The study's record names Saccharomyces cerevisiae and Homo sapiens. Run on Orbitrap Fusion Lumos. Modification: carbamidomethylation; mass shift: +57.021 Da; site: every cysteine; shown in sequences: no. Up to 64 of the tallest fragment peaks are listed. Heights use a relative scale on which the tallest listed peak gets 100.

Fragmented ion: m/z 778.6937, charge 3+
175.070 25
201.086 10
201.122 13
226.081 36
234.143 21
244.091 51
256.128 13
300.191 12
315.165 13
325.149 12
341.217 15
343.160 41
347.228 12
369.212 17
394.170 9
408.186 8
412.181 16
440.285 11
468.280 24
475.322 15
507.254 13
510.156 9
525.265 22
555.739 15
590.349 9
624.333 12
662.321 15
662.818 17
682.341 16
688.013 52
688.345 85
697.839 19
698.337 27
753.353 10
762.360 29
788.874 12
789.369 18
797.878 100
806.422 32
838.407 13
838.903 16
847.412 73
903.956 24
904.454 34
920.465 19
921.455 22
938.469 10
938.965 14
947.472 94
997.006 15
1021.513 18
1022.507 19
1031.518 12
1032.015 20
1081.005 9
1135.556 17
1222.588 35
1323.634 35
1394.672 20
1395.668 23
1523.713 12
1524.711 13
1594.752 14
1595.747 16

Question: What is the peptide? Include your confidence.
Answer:
1) SSS[+79.9663]VSLVAEATSNTNSEDKLSK (confidence 0.90)

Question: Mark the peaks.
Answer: 797.878 = y15^2; 947.472 = y18^2; 847.412 = y16^2; 244.091 = b3-98; 343.160 = b4-98; 1222.588 = y11; 1323.634 = y12; 904.454 = y17^2 iso1; 806.422 = y7; 762.360 = y14^2; 698.337 = y13^2 iso1; 175.070 = b2; 903.956 = y17^2; 1395.668 = y13 iso1; 921.455 = y8 iso1; 234.143 = y2; 1394.672 = y13; 1032.015 = y20-98^2 iso1; 920.465 = y8; 1022.507 = y9 iso1; 697.839 = y13^2; 1021.513 = y9; 789.369 = y15-18^2 iso1; 1135.556 = y10; 662.818 = y12^2 iso1; 838.903 = y16-17^2; 1595.747 = y15 iso1; 997.006 = y19^2; 475.322 = y4; 662.321 = y12^2; 1594.752 = y15; 938.965 = y18-17^2; 1524.711 = y14 iso1; 838.407 = y16-18^2; 201.122 = int. SL; 300.191 = int. VSL; 788.874 = y15-18^2; 1523.713 = y14; 347.228 = y3; 1031.518 = y20-98^2; 201.086 = int. AE; 938.469 = y18-18^2; 753.353 = y14-18^2; 510.156 = b5-18; 590.349 = y5

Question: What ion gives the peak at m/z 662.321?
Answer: m/z 662.321 is labelled y12^2, which refers to the last 12 residues (TSNTNSEDKLSK), charge 2+.

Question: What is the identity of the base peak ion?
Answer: The ion at m/z 797.878 is y15^2, corresponding to the last 15 residues (AEATSNTNSEDKLSK), charge 2+.